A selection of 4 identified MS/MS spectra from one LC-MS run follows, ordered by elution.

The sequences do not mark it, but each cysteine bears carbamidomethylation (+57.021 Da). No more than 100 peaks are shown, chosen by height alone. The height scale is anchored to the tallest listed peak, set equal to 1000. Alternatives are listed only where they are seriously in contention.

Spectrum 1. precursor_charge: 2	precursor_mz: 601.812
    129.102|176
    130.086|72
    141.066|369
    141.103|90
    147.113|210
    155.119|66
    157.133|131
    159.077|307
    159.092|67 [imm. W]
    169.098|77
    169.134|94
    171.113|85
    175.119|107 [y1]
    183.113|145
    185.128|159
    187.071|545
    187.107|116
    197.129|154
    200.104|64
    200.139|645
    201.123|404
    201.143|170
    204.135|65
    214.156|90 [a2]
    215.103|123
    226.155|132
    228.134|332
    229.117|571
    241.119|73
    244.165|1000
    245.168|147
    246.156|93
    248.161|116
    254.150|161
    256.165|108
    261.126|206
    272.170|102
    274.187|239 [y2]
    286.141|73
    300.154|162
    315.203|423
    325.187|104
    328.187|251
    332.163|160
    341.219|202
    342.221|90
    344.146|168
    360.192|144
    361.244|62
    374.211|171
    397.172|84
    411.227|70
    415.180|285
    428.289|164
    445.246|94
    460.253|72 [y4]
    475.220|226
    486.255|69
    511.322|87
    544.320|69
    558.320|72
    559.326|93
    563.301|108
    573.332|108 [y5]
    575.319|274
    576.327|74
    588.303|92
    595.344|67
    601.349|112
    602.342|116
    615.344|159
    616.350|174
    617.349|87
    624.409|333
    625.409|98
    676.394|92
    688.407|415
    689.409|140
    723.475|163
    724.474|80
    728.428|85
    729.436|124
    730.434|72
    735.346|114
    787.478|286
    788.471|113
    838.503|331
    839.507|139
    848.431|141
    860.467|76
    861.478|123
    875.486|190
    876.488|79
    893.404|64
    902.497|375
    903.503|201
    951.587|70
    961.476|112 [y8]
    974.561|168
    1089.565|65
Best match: QLDSWIADVR [0.90]
Elemental formula: C53H83N15O17
Backbone bonds with an ion: 5 of 9
From protein: Cyclopropane-fatty-acyl-phospholipid synthase (cfa, Q1LK06)
Position in protein: 10-19
Measured neutral mass: 1201.609 Da
Likely co-fragmented peptide: ADLDVIM(ox)IAPK (2+), giving y1 147.11, b2 187.07, y2 244.17, b3 300.15, y3 315.20, b4 415.18, y4 428.29, y5 575.32, y6 688.41, y7 787.48, y8 902.50

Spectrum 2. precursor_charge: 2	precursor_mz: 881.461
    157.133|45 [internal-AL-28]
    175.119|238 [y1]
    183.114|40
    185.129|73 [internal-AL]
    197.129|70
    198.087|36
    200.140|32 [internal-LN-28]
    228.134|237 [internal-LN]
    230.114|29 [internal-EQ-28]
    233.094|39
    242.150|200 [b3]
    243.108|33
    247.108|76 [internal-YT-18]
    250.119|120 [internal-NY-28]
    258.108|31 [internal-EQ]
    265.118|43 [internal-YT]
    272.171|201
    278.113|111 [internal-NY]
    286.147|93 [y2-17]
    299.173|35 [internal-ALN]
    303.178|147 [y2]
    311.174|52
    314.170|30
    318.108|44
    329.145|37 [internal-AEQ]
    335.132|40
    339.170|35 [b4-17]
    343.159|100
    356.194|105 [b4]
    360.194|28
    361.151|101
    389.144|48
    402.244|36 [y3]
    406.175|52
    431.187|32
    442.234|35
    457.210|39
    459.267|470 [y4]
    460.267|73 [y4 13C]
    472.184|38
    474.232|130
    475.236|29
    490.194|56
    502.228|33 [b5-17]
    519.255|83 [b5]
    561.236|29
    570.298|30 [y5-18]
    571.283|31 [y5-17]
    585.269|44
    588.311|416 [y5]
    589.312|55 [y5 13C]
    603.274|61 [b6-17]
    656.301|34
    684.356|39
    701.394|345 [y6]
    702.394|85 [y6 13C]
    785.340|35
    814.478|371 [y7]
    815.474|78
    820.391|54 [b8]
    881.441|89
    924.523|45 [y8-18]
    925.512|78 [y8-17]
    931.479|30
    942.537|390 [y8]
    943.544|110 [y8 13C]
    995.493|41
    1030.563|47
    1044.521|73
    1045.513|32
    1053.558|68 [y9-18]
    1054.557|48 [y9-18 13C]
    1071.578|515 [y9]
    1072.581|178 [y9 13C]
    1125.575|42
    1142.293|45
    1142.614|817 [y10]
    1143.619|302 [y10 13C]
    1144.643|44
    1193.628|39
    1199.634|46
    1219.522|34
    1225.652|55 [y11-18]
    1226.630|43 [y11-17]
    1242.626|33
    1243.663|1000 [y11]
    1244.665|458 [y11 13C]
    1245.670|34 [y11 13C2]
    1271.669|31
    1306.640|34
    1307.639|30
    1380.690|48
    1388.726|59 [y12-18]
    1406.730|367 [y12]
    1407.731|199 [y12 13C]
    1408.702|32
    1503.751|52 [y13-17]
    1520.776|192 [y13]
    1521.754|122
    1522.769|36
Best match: GALNYTAEQLIEGVQR [0.99]
Elemental formula: C76H124N22O26
Backbone bonds with an ion: 13 of 15
From protein: Metal-dependent amidohydrolase (TAT secreted) (Rmet_0005, Q1LSI5)
Position in protein: 362-377
Measured neutral mass: 1760.907 Da

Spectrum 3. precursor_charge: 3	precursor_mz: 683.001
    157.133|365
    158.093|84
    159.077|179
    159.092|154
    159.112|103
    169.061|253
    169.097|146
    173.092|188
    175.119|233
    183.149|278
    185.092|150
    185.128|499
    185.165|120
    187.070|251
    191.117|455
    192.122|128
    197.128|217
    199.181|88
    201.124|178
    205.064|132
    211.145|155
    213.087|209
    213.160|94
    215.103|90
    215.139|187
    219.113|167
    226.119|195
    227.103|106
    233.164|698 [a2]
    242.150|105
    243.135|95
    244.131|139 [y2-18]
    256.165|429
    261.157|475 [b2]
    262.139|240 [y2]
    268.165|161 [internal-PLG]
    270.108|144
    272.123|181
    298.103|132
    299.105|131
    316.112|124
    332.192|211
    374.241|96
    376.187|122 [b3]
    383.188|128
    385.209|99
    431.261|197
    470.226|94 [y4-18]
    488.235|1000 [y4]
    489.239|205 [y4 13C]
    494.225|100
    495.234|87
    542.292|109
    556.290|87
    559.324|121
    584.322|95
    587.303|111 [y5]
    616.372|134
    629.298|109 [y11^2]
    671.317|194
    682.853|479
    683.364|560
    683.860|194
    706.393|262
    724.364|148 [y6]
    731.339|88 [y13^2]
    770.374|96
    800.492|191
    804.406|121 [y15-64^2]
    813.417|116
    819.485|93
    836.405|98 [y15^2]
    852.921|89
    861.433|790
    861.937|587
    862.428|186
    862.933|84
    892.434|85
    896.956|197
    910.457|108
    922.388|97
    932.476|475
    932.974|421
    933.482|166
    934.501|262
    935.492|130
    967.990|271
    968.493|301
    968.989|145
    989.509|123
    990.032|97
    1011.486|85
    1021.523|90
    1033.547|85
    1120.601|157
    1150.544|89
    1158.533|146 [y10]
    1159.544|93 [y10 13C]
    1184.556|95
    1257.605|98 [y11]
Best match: IFDPLGM(ox)VDTAFHVPEDK [0.99]
Elemental formula: C93H139N21O29S
Backbone bonds with an ion: 9 of 17
From protein: Beta-lactamase family protein (Rmet_5786, Q1LB31)
Position in protein: 217-234
Measured neutral mass: 2045.981 Da
Likely co-fragmented peptide: AAELQAGSSLSVDLFQVGQK (3+), giving b3 272.12, y3 332.19, b4 385.21, y4 431.26, y8 934.50, y10 1120.60

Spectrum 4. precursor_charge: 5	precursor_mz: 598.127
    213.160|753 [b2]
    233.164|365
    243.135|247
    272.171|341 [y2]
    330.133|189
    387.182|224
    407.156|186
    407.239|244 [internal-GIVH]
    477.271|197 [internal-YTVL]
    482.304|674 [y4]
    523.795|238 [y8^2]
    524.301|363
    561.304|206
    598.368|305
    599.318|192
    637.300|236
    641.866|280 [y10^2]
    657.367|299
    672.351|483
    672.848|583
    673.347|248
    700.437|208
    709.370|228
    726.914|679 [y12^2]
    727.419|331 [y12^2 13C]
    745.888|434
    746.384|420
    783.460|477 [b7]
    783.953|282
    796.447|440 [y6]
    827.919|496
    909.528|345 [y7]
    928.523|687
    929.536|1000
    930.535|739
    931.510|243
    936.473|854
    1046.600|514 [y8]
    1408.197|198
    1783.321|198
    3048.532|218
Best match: VIVDDIKDCYTVLGIVHHIWQPIPR [0.90]
Elemental formula: C138H216N36O36S
Backbone bonds with an ion: 9 of 24
From protein: GTP pyrophosphokinase (relA, Q1LP81)
Position in protein: 279-303
Measured neutral mass: 2985.599 Da

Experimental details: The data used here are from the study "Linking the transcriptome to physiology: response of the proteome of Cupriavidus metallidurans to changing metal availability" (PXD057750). Source species: Cupriavidus metallidurans CH34. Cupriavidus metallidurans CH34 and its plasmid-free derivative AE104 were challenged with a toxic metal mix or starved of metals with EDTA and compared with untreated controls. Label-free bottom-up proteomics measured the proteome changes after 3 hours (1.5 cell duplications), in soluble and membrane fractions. Sample details: medium: Tris-buffered mineral salt medium with sodium gluconate. The proteins had been digested by trypsin. Instrument and fragmentation method: Orbitrap Exploris 480, HCD.